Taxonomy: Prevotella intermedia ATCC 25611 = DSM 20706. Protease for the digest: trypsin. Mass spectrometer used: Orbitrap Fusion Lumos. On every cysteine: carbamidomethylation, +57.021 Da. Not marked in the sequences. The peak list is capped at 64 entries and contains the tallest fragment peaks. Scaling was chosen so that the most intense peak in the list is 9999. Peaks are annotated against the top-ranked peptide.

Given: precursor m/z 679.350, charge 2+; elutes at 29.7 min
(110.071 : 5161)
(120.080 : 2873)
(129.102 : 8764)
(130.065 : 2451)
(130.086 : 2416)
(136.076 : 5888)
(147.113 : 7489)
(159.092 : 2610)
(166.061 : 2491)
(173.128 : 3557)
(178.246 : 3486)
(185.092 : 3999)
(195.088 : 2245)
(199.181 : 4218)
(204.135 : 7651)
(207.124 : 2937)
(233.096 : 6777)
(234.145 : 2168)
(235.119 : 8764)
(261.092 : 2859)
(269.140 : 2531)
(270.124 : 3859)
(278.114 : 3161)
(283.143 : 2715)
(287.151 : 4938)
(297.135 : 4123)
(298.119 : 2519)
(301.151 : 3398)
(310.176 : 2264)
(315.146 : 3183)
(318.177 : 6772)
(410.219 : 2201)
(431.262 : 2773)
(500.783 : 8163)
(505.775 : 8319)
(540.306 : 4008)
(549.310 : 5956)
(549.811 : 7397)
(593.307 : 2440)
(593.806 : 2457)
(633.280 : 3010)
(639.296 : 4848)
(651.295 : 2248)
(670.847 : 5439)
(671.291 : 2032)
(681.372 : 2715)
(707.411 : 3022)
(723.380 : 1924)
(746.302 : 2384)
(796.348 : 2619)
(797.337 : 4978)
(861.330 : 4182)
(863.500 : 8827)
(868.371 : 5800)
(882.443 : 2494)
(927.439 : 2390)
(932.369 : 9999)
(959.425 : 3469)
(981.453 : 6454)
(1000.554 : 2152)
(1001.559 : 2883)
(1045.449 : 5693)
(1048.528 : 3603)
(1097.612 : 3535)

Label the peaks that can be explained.
147.113 [y1], 204.135 [y2], 318.177 [y3], 431.262 [y4], 707.411 [y6], 863.500 [y8], 1000.554 [y9], 500.783 [y9++], 1097.612 [y10], 549.310 [y10++], 261.092 [b2], 651.295 [b6], 927.439 [b8], 129.102 [y1-H2O], 130.086 [y1-NH3], 301.151 [y3-NH3], 633.280 [b6-H2O], 796.348 [b7-H2O], 233.096 [a2], 110.071 [immonium H], 136.076 [immonium Y], 549.811 [y10++ isotope]

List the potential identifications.
1. EMPHGVYIINGK [99%]
Further peaks fit a co-eluting peptide: QWIADDSYM[Oxidation]SK (2+), giving 234.145 [y2], 315.146 [b2], 746.302 [y6], 861.330 [y7], 932.369 [y8], 1045.449 [y9]